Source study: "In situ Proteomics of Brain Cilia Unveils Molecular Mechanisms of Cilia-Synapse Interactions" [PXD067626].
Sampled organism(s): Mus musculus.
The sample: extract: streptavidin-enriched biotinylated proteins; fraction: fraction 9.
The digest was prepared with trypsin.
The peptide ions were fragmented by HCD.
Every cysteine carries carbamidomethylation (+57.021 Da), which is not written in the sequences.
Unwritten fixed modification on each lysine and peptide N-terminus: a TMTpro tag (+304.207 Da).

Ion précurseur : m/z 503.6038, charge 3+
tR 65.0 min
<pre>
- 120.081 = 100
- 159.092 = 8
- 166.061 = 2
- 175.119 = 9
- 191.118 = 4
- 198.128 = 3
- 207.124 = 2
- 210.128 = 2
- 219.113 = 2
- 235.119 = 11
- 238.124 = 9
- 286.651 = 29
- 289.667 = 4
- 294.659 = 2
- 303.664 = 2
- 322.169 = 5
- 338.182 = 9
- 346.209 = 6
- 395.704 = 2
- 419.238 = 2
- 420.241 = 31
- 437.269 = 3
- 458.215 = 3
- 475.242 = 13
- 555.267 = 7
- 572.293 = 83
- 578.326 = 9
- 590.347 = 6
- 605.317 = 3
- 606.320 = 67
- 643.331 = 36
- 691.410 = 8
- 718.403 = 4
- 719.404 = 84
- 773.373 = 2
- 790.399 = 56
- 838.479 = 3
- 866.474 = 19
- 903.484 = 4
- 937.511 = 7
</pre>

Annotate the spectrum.
120.081,Imm-F
159.092,Imm-W
175.119,y1
191.118,internal FA-CO
207.124,internal PH-CO
219.113,internal FA
235.119,internal PH
238.124,y3++
286.651,y4++
322.169,y5++
338.182,y2
395.704,y6++
420.241,b1
458.215,y3-NH3
475.242,y3
555.267,y4-NH3
572.293,y4
578.326,a2
606.320,b2
643.331,y5
691.410,a3
719.404,b3
773.373,y6-NH3
790.399,y6
838.479,a4
866.474,b4
903.484,y7
937.511,b5

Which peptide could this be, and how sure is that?
DWLFAPHYR
Est. probability: 0.99

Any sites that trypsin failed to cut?
No site was missed.